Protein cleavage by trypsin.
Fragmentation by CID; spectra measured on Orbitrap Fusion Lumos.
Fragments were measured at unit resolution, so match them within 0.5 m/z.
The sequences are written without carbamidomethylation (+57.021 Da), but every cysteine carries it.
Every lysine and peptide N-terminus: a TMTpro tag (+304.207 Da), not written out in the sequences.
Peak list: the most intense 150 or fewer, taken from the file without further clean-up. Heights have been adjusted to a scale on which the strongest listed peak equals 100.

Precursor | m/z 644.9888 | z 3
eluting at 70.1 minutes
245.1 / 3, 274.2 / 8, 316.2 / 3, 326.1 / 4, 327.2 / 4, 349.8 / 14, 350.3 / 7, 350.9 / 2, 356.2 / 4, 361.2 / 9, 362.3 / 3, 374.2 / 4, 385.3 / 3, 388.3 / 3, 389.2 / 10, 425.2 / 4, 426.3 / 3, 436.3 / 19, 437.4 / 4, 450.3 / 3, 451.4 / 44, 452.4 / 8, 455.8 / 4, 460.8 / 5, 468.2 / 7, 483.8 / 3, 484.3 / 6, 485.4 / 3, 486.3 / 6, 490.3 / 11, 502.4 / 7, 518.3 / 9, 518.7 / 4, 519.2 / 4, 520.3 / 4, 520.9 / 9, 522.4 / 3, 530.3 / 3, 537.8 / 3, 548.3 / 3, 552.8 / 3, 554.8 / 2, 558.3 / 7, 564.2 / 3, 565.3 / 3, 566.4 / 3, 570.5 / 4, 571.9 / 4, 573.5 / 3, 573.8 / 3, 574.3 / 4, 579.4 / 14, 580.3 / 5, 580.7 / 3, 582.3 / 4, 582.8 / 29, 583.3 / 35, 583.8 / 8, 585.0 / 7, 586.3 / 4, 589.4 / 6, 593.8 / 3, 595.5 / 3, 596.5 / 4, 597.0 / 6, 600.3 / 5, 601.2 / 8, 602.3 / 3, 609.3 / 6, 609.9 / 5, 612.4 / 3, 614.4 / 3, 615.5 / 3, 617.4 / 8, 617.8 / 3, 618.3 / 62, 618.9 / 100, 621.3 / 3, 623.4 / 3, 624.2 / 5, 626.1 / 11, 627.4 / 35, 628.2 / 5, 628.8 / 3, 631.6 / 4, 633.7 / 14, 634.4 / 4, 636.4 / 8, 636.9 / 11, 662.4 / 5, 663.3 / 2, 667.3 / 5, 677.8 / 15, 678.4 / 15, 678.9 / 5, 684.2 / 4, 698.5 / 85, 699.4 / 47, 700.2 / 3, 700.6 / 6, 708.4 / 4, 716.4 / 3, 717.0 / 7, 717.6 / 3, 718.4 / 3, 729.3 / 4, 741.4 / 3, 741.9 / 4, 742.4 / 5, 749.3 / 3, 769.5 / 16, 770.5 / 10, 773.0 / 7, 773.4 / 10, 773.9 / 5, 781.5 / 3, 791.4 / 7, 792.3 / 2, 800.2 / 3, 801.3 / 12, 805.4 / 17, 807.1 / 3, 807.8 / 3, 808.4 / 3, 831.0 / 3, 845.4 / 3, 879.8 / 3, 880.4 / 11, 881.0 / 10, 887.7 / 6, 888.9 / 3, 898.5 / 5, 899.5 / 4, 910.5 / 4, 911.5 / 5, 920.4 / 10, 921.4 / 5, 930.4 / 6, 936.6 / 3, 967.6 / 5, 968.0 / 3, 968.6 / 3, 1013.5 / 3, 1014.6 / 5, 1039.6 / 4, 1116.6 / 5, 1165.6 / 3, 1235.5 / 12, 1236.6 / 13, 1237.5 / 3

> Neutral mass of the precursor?
Mass (neutral) 1931.945 Da, computed as (m/z − 1.00728) × 3.

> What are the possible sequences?
- MPEEEDEAPVLDVR | near certain, 99%

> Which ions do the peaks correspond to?
y2 = 274.2 | y3 = 389.2 | y4 = 502.4 | y6 = 698.5 | y6++ = 349.8 | y7 = 769.5 | y8 = 898.5 | y9 = 1013.5 | y11++ = 636.4 | b1 = 436.3 | b3 = 662.4 | b4 = 791.4 | b5 = 920.4 | b6++ = 518.3 | b7++ = 582.8 | b8 = 1235.5 | b8++ = 618.3 | y11-H2O++ = 627.4 | a3 = 634.4 | b1 13C = 437.4 | b3 13C = 663.3 | y6 13C = 699.4 | b4 13C = 792.3 | y8 13C = 899.5 | b5 13C = 921.4

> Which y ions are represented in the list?
y2, y3, y4, y6, y7, y8, y9 and y11.

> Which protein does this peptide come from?
REST corepressor 1 (RCOR1, Q9UKL0), residues 467 to 480.

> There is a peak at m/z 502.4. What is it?
m/z 502.4, ion y4, the last 4 residues (LDVR), charge 1+.